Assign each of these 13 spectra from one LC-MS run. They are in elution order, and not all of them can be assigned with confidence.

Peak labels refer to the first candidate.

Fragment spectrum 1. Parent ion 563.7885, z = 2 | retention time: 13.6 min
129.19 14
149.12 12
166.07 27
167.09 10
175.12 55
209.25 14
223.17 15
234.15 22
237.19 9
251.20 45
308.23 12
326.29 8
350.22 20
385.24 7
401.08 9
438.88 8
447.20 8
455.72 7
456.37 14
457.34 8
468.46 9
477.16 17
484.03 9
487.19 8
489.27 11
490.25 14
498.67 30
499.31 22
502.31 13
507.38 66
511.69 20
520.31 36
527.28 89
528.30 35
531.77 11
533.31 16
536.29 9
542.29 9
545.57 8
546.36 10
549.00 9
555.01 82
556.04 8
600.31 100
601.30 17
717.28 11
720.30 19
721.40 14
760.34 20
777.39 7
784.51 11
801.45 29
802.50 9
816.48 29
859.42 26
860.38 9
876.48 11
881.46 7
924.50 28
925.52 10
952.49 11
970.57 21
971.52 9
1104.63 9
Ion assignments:
* 175.12 = y1
* 527.28 = y5
* 777.39 = y7
* 876.48 = y8
* 438.88 = y8++
* 507.38 = y9++
* 251.20 = b2
* 350.22 = b3
* 600.31 = b5
* 881.46 = b8
* 952.49 = b9
* 760.34 = y7-NH3
* 859.42 = y8-NH3
* 223.17 = a2
* 924.50 = a9
* 555.01 = precursor-H2O++
* 528.30 = y5 M+1
* 601.30 = b5 M+1
* 860.38 = y8-NH3 M+1
Candidate sequences:
  IHVIDHSGAR plus a sodium ion in place of a proton (+21.982 Da), site not determined (90%)
Observed mass: 1125.562 Da

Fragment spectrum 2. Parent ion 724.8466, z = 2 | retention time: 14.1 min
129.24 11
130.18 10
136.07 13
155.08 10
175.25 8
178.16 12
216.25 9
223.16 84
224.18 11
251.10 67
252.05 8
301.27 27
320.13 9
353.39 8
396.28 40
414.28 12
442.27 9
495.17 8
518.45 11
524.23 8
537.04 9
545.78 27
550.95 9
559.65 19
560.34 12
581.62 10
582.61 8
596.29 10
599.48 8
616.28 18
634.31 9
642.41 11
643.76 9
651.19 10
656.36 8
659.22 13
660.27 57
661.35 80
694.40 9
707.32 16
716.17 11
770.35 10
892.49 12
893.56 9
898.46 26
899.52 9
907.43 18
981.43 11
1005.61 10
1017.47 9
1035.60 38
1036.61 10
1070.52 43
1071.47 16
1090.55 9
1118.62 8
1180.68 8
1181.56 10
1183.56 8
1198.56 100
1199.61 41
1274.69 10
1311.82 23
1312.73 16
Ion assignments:
* 596.29 = y5
* 898.46 = y8
* 1035.60 = y9
* 518.45 = y9++
* 1198.56 = y10
* 1311.82 = y11
* 656.36 = y11++
* 251.10 = b2
* 414.28 = b3
* 1118.62 = b9
* 129.24 = y1-H2O
* 1017.47 = y9-H2O
* 1181.56 = y10-NH3
* 396.28 = b3-H2O
* 223.16 = a2
* 707.32 = b6-H2O or y6-NH3
* 716.17 = precursor-H2O++
* 136.07 = imm. Y
* 899.52 = y8 M+1
* 1036.61 = y9 M+1
* 1199.61 = y10 M+1
* 1312.73 = y11 M+1
Candidate sequences:
  HLYHSSQNELAK with a sodium ion in place of a proton (+21.982 Da); the site is not settled (90%)
Observed mass: 1447.679 Da

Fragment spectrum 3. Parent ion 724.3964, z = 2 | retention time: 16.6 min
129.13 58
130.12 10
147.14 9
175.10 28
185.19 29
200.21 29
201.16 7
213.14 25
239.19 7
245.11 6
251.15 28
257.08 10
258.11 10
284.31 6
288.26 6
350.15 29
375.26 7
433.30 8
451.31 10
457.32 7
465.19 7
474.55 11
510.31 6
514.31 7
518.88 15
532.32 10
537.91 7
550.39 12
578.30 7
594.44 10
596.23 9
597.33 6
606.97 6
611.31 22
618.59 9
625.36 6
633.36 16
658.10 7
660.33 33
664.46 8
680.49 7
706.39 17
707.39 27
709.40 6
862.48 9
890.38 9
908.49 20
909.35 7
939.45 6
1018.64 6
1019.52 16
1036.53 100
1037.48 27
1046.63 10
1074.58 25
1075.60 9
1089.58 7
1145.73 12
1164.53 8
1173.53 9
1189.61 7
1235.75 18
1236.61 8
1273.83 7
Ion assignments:
* 147.14 = y1
* 596.23 = y5
* 939.45 = y8
* 1036.53 = y9
* 518.88 = y9++
* 1164.53 = y10
* 1235.75 = y11
* 618.59 = y11++
* 213.14 = b2
* 284.31 = b3
* 1074.58 = b10
* 1173.53 = b11
* 129.13 = y1-H2O
* 257.08 = y2-H2O
* 578.30 = y5-H2O
* 1018.64 = y9-H2O
* 1019.52 = y9-NH3
* 185.19 = a2
* 1046.63 = a10
* 1273.83 = a12
* 1037.48 = y9 M+1
* 1075.60 = b10 M+1
* 1236.61 = y11 M+1
Candidate sequences:
  VLAKPQNTAEVQK with a sodium ion in place of a proton (+21.982 Da); the site is not settled (90%)
Observed mass: 1446.778 Da

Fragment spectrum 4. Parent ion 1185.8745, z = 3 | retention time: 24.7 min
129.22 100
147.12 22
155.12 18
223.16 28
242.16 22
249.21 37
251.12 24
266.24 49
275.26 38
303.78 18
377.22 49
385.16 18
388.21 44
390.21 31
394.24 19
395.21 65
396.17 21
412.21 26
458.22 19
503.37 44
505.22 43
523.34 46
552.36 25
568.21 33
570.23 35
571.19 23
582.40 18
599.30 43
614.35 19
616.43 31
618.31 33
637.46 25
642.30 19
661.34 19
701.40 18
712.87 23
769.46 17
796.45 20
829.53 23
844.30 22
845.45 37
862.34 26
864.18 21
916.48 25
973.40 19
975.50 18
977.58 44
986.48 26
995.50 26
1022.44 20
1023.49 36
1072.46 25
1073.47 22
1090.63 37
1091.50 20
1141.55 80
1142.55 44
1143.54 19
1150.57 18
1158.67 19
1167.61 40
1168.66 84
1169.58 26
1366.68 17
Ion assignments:
* 147.12 = y1
* 275.26 = y2
* 388.21 = y3
* 503.37 = y4
* 618.31 = y5
* 845.45 = y7
* 712.87 = y21+++
* 395.21 = b3
* 523.34 = b4
* 862.34 = b7
* 975.50 = b8
* 1090.63 = b9
* 829.53 = b14++
* 995.50 = b18++
* 129.22 = y1-H2O
* 377.22 = b3-H2O
* 505.22 = b4-H2O
* 642.30 = b5-H2O
* 844.30 = b7-H2O
* 1072.46 = b9-H2O
* 986.48 = b18-H2O++
* 916.48 = y8 or b16++
* 396.17 = b3 M+1
* 1091.50 = b9 M+1
Candidate sequences:
  EQHQHSDLDSNQTHSSGTVTSSSSTANIDDLKK picked at isotope +1 (80%)
Observed mass: 3554.602 Da (M+1 peak)

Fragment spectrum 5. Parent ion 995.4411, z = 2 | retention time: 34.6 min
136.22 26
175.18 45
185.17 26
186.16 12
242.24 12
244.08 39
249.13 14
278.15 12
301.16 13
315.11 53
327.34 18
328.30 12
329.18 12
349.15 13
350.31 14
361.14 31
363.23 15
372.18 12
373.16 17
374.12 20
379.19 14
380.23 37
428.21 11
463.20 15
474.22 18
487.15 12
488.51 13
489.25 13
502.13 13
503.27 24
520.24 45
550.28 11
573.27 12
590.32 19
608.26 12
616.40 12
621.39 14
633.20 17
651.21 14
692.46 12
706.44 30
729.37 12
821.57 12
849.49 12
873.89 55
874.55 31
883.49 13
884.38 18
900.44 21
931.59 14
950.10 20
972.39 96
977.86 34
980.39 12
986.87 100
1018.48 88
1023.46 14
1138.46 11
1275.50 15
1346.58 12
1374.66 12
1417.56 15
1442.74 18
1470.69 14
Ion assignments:
* 175.18 = y1
* 463.20 = y3
* 520.24 = y4
* 1018.48 = y9
* 873.89 = y16++
* 244.08 = b2
* 315.11 = b3
* 428.21 = b4
* 972.39 = b9
* 1470.69 = b14
* 502.13 = y4-H2O
* 503.27 = y4-NH3
* 1138.46 = y10-NH3
* 1275.50 = y11-NH3
* 1346.58 = y12-NH3
* 1417.56 = y13-NH3
* 986.87 = precursor-H2O++
Candidate sequences:
  NEAIQAAHDAVAQEGQC(+57.02)R, carrying a sodium ion in place of a proton (+21.982 Da) at an undetermined site (40%)
Observed mass: 1988.868 Da

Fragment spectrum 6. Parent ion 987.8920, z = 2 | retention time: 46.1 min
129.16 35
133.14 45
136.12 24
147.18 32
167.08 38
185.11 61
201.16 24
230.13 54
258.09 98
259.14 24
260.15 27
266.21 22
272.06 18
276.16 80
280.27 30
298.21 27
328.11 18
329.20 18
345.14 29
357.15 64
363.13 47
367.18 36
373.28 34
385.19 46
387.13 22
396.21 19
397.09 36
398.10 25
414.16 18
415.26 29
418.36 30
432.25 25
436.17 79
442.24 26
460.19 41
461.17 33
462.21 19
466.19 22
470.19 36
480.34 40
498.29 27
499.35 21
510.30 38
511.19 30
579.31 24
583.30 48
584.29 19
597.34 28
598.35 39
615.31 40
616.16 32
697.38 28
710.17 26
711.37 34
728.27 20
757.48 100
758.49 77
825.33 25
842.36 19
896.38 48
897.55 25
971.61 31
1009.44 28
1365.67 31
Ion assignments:
* 147.18 = y1
* 276.16 = y2
* 436.17 = y3
* 583.30 = y4
* 697.38 = y5
* 825.33 = y6
* 896.38 = y7
* 1009.44 = y8
* 1365.67 = y11
* 363.13 = b3
* 129.16 = y1-H2O
* 258.09 = b2-H2O
* 345.14 = b3-H2O
* 432.25 = b4-H2O
* 133.14 = a1
* 584.29 = y4 M+1
* 897.55 = y7 M+1
Candidate sequences:
  C(+57.02)DSSC(+57.02)PC(+57.02)VIAQNFC(+57.02)EK (99%)
Error: -2.3 ppm
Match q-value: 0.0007
Observed mass: 1973.769 Da

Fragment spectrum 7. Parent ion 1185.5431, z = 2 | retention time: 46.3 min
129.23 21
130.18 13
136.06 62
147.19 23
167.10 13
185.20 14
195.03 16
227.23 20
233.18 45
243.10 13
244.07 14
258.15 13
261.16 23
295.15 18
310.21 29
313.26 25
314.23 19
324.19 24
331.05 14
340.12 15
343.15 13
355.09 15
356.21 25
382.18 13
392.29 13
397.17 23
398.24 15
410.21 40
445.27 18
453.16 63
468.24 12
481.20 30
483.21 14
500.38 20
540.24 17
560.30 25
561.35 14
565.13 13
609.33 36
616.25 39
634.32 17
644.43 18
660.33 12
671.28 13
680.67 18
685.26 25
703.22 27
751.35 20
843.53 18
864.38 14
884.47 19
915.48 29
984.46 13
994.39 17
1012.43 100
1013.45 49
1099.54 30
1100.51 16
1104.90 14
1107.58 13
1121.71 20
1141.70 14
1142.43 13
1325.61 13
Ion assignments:
* 147.19 = y1
* 310.21 = y2
* 397.17 = y3
* 560.30 = y4
* 915.48 = y7
* 1012.43 = y8
* 1099.54 = y9
* 261.16 = b2
* 445.27 = b4
* 644.43 = b6
* 843.53 = b8
* 129.23 = y1-H2O
* 1325.61 = y11-NH3
* 243.10 = b2-H2O
* 340.12 = b3-H2O
* 233.18 = a2
* 616.25 = a6
* 1013.45 = y8 M+1
* 1100.51 = y9 M+1
Candidate sequences:
  YPPSQAQAALQDSPPEEYSYK picked at isotope +1 (55%)
  YPPSQAQAALQ(+0.98)DSPPEEYSYK (20%)
  YPPSQAQ(+0.98)AALQDSPPEEYSYK (5%)
Observed mass: 2369.072 Da (M+1 peak)

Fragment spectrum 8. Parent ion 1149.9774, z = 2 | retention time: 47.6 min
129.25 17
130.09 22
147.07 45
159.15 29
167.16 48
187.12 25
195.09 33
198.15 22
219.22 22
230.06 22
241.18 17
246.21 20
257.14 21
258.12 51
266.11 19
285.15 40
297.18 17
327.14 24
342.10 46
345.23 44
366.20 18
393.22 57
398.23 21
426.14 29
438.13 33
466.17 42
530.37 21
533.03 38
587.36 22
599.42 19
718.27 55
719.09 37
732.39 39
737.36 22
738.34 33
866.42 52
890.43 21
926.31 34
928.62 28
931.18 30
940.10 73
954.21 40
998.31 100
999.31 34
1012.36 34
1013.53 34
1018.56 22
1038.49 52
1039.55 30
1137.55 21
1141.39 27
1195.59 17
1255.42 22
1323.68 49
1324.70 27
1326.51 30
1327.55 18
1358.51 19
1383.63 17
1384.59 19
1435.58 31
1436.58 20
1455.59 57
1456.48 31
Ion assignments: no ion series assigned
Candidate sequences: not identified
Observed mass: 2297.940 Da

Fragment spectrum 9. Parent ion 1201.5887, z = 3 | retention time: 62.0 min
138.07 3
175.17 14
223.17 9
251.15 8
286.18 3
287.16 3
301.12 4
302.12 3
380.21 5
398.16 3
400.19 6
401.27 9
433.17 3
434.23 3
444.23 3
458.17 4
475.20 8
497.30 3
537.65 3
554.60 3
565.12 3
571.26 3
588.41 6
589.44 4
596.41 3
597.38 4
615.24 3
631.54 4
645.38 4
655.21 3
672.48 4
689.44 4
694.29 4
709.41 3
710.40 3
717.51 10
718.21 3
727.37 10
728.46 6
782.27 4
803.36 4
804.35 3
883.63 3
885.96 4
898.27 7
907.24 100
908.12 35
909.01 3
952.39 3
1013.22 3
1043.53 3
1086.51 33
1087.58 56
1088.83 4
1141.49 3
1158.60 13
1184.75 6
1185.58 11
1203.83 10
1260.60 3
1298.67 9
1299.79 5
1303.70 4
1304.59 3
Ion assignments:
* 175.17 = y1
* 717.51 = y7
* 1141.49 = y11
Candidate sequences:
  HSVIQN(+0.98)GKENSTIPDQRTPVASTHSISSAATPDR (25%)
  HSVIQNGKEN(+0.98)STIPDQRTPVASTHSISSAATPDR (10%)
  HLQEHRLGLTPEATNASLLGC(+57.02)MEDLSVNGQRR (5%)
Observed mass: 3601.744 Da

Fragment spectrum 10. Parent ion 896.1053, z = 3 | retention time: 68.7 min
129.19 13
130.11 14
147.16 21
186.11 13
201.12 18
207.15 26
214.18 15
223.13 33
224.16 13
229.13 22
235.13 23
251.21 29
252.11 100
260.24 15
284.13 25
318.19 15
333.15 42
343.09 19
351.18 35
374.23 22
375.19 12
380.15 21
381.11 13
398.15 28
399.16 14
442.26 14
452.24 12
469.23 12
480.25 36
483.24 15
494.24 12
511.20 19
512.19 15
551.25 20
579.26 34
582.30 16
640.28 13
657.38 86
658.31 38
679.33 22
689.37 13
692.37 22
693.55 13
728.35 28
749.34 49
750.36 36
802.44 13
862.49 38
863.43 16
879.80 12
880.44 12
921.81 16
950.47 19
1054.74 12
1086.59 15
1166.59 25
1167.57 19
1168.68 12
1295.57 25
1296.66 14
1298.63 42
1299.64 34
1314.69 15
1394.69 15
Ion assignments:
* 147.16 = y1
* 260.24 = y2
* 374.23 = y3
* 657.38 = y6
* 728.35 = y7
* 1166.59 = y11
* 1295.57 = y12
* 1394.69 = y13
* 1054.74 = y20++
* 252.11 = b2
* 351.18 = b3
* 480.25 = b4
* 579.26 = b5
* 692.37 = b6
* 749.34 = b7
* 862.49 = b8
* 879.80 = b16++
* 129.19 = y1-H2O
* 130.11 = y1-NH3
* 640.28 = y6-NH3
* 235.13 = b2-NH3
* 333.15 = b3-H2O
* 802.44 = b15-H2O++
* 452.24 = a4
* 551.25 = a5
* 658.31 = y6 M+1
* 863.43 = b8 M+1
* 1167.57 = y11 M+1
* 1296.66 = y12 M+1
Candidate sequences:
  HNVEVLGILSDDVETDTVAPGENLK and a sodium ion in place of a proton (+21.982 Da), position not fixed by the fragments (90%)
Observed mass: 2685.294 Da

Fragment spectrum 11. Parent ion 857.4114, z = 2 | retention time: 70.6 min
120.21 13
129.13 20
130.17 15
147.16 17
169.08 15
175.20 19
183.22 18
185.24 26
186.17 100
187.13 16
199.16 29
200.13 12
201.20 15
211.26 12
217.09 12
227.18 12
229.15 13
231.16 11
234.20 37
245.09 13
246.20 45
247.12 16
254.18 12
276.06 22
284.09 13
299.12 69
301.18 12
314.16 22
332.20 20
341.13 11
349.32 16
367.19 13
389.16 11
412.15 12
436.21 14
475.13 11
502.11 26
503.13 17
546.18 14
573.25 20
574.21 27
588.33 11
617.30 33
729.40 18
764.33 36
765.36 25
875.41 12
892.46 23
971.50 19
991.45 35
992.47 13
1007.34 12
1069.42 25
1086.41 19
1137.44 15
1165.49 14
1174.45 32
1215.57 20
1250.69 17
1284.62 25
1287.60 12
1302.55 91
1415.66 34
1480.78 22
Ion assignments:
* 147.16 = y1
* 234.20 = y2
* 349.32 = y3
* 436.21 = y4
* 1086.41 = y10
* 1215.57 = y11
* 1302.55 = y12
* 1415.66 = y13
* 186.17 = b2
* 299.12 = b3
* 412.15 = b4
* 765.36 = b7
* 1007.34 = b9
* 1165.49 = b11
* 1480.78 = b14
* 129.13 = y1-H2O
* 217.09 = y2-NH3
* 332.20 = y3-NH3
* 1284.62 = y12-H2O
* 169.08 = b2-NH3
* 1250.69 = a12
Candidate sequences:
  ANLISEDIESAISDSK with a sodium ion in place of a proton (+21.982 Da) (unlocalised) (90%)
Observed mass: 1712.808 Da

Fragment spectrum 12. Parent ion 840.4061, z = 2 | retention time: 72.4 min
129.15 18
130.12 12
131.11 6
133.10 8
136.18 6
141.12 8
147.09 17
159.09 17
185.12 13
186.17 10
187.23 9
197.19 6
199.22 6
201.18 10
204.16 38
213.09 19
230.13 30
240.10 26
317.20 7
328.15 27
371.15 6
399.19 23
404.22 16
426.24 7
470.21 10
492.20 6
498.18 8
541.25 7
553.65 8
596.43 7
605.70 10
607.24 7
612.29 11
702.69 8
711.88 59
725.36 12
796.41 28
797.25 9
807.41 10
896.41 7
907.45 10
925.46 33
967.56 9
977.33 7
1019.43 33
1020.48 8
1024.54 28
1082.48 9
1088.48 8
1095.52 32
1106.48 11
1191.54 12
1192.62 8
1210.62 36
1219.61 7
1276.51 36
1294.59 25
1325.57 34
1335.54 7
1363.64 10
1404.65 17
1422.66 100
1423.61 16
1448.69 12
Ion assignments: no ion series assigned
Candidate sequences: no reliable match
Observed mass: 1678.798 Da

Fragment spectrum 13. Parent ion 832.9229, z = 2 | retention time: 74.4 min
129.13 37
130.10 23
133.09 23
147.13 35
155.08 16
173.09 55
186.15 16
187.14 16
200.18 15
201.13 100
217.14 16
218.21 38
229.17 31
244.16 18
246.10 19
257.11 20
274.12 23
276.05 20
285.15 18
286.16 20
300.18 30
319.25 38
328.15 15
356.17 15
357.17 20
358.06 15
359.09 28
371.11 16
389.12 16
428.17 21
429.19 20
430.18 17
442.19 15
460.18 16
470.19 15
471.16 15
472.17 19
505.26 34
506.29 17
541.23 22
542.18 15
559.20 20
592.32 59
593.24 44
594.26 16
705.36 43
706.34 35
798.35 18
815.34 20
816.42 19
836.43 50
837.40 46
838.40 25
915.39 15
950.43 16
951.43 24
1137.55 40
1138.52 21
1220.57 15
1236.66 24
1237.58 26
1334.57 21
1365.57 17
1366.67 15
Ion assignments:
* 147.13 = y1
* 218.21 = y2
* 951.43 = y8
* 1137.55 = y10
* 1236.66 = y11
* 1365.57 = y12
* 201.13 = b2
* 300.18 = b3
* 429.19 = b4
* 1220.57 = b11
* 1334.57 = b12
* 129.13 = y1-H2O
* 200.18 = y2-H2O
* 428.17 = y4-NH3
* 173.09 = a2
* 950.43 = a9
* 1138.52 = y10 M+1
* 1366.67 = y12 M+1
Candidate sequences:
  AEVEVADELLENLAK plus a sodium ion in place of a proton (+21.982 Da), site not determined (90%)
Observed mass: 1663.831 Da

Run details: Organism(s): Homo sapiens. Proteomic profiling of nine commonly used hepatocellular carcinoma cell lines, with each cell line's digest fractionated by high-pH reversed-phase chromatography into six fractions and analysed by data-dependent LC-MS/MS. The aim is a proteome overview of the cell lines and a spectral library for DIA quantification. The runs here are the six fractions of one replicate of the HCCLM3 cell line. The sample: run type: fraction series; strain: HCCLM3; material: cultured cells; health: hepatocellular carcinoma; medium: DMEM with 10% fetal bovine serum; extract: whole-cell lysate tryptic peptides, high-pH reversed-phase fractionated; fraction: 3. Protein digestion was performed with trypsin. The instrument in this experiment was Q Exactive HF; ions were fragmented by HCD. Expect fragment mass errors of up to 0.5 m/z.